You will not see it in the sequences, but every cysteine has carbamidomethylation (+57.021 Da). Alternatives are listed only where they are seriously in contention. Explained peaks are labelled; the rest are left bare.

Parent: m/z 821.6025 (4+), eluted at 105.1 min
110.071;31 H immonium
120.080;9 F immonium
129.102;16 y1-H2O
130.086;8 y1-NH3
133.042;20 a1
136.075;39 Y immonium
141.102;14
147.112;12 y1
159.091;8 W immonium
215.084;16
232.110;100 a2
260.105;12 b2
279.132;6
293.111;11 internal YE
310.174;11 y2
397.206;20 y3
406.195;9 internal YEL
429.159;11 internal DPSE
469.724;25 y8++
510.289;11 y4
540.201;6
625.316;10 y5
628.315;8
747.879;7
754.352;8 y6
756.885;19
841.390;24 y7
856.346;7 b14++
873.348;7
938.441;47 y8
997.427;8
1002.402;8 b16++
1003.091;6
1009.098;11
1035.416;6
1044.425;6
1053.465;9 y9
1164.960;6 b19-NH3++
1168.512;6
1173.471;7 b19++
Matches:
* CVDDAHTFQQEGWHYELNDPSEDISYK | fairly confident, 90%
Monoisotopic mass: 3282.3836 Da
Cleavages seen: 12 of 26
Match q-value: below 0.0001
Observed mass: 3282.381 Da
Order not shown by the fragments: C1-V2, D3-H14, Y15-E16, L17-N18

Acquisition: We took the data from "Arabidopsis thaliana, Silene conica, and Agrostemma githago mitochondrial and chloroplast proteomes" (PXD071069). Experimental condition: organism: Arabidopsis thaliana; strain: Col-0; material: purified chloroplasts from rosette leaves; time: about 9 weeks after sowing; medium: potting mix, short day (10 h light); extract: PreOmics iST lysis, S-trap tryptic digest. Peptides were generated by digestion with trypsin. Instrument and fragmentation method: Q Exactive HF, HCD.